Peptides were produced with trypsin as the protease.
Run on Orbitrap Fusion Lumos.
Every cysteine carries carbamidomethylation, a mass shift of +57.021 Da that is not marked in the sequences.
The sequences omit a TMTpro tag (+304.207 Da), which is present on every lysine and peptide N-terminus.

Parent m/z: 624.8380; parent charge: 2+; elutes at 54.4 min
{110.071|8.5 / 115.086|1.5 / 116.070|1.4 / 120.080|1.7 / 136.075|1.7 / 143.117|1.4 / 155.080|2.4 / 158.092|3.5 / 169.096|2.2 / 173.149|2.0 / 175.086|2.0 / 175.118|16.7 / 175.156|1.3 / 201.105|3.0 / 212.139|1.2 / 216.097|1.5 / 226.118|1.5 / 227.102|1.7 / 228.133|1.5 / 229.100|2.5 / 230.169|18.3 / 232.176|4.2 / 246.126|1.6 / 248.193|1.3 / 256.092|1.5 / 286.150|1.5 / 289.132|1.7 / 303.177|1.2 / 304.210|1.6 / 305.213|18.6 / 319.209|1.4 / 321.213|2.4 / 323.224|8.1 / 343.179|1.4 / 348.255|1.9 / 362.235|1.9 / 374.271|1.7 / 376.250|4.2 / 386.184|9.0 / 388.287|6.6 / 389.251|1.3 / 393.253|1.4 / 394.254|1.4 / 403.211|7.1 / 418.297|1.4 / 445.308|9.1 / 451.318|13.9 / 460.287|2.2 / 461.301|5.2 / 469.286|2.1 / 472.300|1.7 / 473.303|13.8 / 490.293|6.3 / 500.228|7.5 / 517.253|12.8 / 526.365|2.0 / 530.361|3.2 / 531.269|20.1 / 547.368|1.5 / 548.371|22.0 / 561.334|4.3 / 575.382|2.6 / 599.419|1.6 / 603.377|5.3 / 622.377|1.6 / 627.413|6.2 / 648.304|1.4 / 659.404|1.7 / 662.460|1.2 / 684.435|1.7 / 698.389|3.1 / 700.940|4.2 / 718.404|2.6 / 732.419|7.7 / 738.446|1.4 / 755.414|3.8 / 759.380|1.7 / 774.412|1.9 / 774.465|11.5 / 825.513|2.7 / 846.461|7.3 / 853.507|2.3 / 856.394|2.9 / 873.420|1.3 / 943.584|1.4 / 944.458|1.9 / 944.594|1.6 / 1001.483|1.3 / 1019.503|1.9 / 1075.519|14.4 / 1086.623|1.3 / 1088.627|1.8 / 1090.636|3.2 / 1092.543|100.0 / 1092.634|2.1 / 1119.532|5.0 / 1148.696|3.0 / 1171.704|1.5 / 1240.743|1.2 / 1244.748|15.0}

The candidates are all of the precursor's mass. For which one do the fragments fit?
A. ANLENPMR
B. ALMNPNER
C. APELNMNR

Pick A, ANLENPMR. The matched b and y ions number 10 for A, 3 for B and 4 for C.

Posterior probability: 0.99
Fragment assignments:
305.213: tag ion
175.118: y1
517.253: y4
386.184: y3-NH3
732.419: b4
500.228: y4-NH3
846.461: b5
403.211: y3
490.293: b2
603.377: b3
376.250: b1
158.092: y1-NH3
856.394: y7-NH3
575.382: a3
348.255: a1
759.380: y6
289.132: y2-NH3
873.420: y7